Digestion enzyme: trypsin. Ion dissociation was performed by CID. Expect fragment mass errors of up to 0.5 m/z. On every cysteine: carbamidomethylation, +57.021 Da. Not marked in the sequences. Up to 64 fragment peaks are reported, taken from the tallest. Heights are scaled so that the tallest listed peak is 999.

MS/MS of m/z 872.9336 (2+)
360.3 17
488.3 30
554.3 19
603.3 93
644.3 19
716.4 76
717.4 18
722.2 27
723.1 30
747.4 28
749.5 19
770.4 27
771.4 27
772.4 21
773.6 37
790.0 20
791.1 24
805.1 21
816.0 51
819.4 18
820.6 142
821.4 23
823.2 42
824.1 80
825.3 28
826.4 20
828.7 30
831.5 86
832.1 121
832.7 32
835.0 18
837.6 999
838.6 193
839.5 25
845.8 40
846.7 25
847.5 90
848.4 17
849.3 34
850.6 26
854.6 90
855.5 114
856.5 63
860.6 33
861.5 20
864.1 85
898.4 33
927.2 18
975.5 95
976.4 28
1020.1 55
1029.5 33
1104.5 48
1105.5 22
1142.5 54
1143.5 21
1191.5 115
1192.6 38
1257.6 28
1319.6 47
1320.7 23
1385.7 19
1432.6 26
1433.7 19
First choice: AQILQSEGAMLDQANR [secure]
Modified residues: none
Molecular formula: C71H121N23O26S
Matched intensity: 54%
Cleavages seen: 11 of 15
Neutral mass: 1743.853 Da
What each peak is:
360.3: y3
603.3: y5
716.4: y6
717.4: y6 iso1
770.4: b7
837.6: y15²⁺
847.5: y7
848.4: y7 iso1
864.1: precursor-H2O²⁺
898.4: b9
975.5: y9
976.4: y9 iso1
1029.5: b10
1104.5: y10
1105.5: y10 iso1
1142.5: b11
1143.5: b11 iso1
1191.5: y11
1192.6: y11 iso1
1257.6: b12
1319.6: y12
1320.7: y12 iso1
1385.7: b13
1432.6: y13
1433.7: y13 iso1